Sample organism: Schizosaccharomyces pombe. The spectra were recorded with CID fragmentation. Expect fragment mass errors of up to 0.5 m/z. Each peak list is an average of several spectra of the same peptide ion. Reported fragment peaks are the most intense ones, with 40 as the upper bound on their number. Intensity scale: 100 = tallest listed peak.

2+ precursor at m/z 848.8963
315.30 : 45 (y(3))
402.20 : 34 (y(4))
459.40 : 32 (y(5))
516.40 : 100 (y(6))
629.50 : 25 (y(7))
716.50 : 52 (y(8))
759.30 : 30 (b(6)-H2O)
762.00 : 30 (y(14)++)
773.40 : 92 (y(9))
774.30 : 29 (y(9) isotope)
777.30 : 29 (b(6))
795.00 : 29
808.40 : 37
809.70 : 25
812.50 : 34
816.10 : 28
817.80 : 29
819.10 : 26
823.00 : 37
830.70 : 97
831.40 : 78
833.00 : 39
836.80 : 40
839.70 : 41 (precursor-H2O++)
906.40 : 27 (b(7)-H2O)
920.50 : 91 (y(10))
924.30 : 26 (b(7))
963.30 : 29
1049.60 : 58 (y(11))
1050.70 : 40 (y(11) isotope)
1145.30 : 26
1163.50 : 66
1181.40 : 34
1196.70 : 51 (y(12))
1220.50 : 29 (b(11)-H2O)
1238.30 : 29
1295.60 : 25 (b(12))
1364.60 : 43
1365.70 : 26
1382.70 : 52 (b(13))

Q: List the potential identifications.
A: {"SSYYFEFGSIGGSPAK": "very high, 99%"}

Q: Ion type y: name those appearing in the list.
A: y3, y4, y5, y6, y7, y8, y9, y10, y11, y12 and y14.

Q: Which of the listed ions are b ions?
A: b6, b7, b12 and b13.

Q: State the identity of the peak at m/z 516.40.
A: The m/z 516.40 peak is y(6), meaning the last 6 residues (GGSPAK), charge 1+.

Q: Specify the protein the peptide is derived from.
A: Phospholipid-transporting ATPase dnf2 (dnf2, Q09891), residues 483 to 498.